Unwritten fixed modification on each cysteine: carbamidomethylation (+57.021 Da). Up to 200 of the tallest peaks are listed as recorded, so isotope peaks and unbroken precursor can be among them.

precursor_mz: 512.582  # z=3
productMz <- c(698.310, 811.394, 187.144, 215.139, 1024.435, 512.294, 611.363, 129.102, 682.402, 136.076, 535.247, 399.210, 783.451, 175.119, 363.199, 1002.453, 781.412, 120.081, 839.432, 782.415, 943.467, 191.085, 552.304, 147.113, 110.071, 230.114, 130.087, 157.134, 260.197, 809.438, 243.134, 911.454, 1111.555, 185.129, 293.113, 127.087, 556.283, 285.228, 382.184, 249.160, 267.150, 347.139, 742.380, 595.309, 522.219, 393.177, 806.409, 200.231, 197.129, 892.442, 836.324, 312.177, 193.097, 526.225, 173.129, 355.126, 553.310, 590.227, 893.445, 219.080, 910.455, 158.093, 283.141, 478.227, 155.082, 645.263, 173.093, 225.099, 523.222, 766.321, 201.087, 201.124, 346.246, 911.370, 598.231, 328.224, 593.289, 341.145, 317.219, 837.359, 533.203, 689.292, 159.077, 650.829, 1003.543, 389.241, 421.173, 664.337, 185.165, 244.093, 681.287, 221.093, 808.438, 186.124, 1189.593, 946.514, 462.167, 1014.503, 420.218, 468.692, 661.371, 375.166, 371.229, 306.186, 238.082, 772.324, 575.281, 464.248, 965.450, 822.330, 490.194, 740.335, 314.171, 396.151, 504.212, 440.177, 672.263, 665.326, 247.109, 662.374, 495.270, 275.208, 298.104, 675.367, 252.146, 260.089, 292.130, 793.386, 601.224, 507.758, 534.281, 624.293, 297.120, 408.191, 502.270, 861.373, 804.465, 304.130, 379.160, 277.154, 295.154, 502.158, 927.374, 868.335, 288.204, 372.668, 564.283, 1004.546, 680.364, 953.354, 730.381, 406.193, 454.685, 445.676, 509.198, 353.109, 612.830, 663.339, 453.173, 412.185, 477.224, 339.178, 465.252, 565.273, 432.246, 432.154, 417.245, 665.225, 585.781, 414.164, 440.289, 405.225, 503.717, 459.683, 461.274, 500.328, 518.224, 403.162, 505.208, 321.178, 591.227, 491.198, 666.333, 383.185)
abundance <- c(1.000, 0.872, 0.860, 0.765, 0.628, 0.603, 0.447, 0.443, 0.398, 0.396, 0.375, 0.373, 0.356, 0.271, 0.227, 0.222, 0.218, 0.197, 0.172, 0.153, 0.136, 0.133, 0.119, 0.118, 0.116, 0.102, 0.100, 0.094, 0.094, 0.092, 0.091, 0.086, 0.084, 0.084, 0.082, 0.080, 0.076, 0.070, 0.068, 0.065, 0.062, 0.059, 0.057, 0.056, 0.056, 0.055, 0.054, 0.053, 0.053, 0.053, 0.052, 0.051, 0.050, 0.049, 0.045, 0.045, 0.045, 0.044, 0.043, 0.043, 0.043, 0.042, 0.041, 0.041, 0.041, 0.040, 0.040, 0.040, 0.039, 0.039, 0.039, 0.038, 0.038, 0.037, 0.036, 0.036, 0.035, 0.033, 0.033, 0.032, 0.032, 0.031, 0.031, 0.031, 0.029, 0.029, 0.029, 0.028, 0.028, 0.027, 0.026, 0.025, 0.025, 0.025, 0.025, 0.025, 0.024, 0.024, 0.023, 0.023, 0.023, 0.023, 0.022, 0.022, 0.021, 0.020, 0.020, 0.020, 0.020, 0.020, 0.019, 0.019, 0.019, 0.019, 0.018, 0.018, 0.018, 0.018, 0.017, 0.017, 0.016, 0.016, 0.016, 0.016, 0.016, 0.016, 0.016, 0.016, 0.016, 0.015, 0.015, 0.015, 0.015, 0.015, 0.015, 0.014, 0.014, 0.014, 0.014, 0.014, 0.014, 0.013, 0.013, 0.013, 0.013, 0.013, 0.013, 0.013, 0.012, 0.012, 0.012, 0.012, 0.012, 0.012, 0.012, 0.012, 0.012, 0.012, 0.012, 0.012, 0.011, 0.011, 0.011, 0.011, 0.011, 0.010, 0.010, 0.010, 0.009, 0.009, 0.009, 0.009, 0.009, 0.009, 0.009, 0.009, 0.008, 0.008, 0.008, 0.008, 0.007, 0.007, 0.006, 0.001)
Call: M(+15.99)AQN(+0.98)AGYTAVISHR, 99%
PTMs: oxidation on M1 and deamidation on N4
Molecular formula: C64H102N20O22S
Calculated mass: 1534.7198 Da
Explained intensity: 28%
Neutral mass: 1534.724 Da
Residues whose order the peaks leave open: M1-A2
Assigned peaks: y1 (175.119), y2 (312.177), y3 (399.210), y5 (611.363), y5²⁺ (306.186), y6 (682.402), y7 (783.451), y8 (946.514), y9 (1003.543), y9²⁺ (502.270), y11 (1189.593), y11²⁺ (595.309), b2 (219.080), b3 (347.139), b4 (462.167), b5 (533.203), b6 (590.227), b10 (1024.435), y1-NH3 (158.093), y2-NH3 (295.154), y3-NH3 (382.184), y4-NH3 (495.270), b2-CH4SO (155.082), b3-CH4SO (283.141), b6-CH4SO (526.225), b7-CH4SO (689.292), b8-H2O (836.324), b9-CH4SO (861.373), a2 (191.085), a5 (505.208), int. N(+0.98)AG (244.093), int. AGY (292.130), int. AVIS (371.229), int. AGYT (393.177), Imm-H (110.071), Imm-Y (136.076), y3-NH3 M+1 (383.185), b6 M+1 (591.227), y9 M+1 (1004.546)

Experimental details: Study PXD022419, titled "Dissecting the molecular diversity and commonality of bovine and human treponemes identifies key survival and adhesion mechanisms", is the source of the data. Conditions of this sample: organism: Treponema phagedenis; material: cell pellet. Digestion protease: trypsin. Recorded on Q Exactive.